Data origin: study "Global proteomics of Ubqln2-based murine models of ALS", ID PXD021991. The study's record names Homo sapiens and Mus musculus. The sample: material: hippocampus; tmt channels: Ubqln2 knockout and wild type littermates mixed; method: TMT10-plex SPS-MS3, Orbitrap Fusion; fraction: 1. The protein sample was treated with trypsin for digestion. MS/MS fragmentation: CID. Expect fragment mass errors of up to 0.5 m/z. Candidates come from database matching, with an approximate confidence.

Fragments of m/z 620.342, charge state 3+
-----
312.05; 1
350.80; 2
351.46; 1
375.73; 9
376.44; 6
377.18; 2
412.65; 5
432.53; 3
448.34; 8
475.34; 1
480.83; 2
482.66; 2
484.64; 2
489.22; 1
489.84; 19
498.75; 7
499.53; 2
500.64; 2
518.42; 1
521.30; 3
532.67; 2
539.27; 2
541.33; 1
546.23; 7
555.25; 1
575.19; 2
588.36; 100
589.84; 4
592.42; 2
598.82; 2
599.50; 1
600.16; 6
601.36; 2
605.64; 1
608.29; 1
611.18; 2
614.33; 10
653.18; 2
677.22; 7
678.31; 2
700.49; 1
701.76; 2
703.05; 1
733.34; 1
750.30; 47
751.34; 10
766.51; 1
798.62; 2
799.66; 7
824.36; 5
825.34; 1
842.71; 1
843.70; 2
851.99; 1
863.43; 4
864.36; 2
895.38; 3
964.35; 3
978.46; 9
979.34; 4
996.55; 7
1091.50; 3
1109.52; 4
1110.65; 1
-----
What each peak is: 750.30 [y6] | 489.84 [b7-H2O^2] | 614.33 [precursor-H2O^3] | 375.73 [y6^2] | 978.46 [b7-H2O] | 448.34 [b6^2] | 677.22 [b4] | 546.23 [b8-H2O^2] | 996.55 [b7] | 498.75 [b7^2] | 824.36 [b5] | 863.43 [y7] | 979.34 [b7-H2O 13C] | 1109.52 [b8] | 1091.50 [b8-H2O] | 964.35 [y8] | 895.38 [b6] | 653.18 [y5] | 482.66 [y8^2] | 864.36 [y7 13C] | 539.27 [y4] | 678.31 [b4 13C] | 825.34 [b5 13C] | 1110.65 [b8 13C]
Match: [TMT6plex]-QYVGFATLPNQVHR
Posterior probability: 99%
Elemental formula: C82[13C]4H132N23[15N]O22; Explained intensity: 46%; Cleavages seen: 7 of 13; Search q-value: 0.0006; Neutral mass: 1858.004 Da